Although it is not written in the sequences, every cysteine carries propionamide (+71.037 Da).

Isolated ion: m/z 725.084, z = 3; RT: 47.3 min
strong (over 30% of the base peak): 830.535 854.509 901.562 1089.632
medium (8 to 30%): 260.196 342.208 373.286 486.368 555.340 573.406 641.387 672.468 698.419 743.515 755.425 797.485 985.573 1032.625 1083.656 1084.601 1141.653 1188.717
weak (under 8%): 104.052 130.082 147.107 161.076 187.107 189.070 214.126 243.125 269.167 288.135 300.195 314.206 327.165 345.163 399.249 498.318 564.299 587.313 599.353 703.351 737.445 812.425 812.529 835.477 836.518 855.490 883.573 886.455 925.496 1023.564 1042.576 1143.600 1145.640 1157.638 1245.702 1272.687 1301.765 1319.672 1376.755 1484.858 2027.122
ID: NKVTVVGVGMVGMASAVSILLK (99%)
Mods: none
Calculated monoisotopic mass: 2172.2374 Da
Bonds covered: 17 of 21
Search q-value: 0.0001
Neutral mass: 2172.230 Da
Residues the ladder does not order: N1-V3, T4-V6
Identified fragments: 104.052 [imm. M]; 161.076 [internal GM-CO]; 187.107 [internal VS]; 189.070 [internal GM]; 260.196 [y2]; 288.135 [internal VGM]; 314.206 [internal SIL]; 342.208 [b3]; 373.286 [y3]; 399.249 [b8^2]; 486.368 [y4]; 573.406 [y5]; 641.387 [b6]; 672.468 [y6]; 698.419 [b7]; 743.515 [y7]; 797.485 [b8]; 812.529 [y8-H2O]; 830.535 [y8]; 854.509 [b9]; 883.573 [y9-H2O]; 901.562 [y9]; 1032.625 [y10]; 1084.601 [b11]; 1089.632 [y11]; 1141.653 [b12]; 1188.717 [y12]; 1272.687 [b13]; 1376.755 [y14]; 2027.122 [b21]

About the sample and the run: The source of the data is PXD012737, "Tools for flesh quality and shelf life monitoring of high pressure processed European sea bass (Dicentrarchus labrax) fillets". Sample: Dicentrarchus labrax. Conditions of this sample: run type: pooled QC. Enzyme used for proteolysis: trypsin. Instrument = TripleTOF 5600.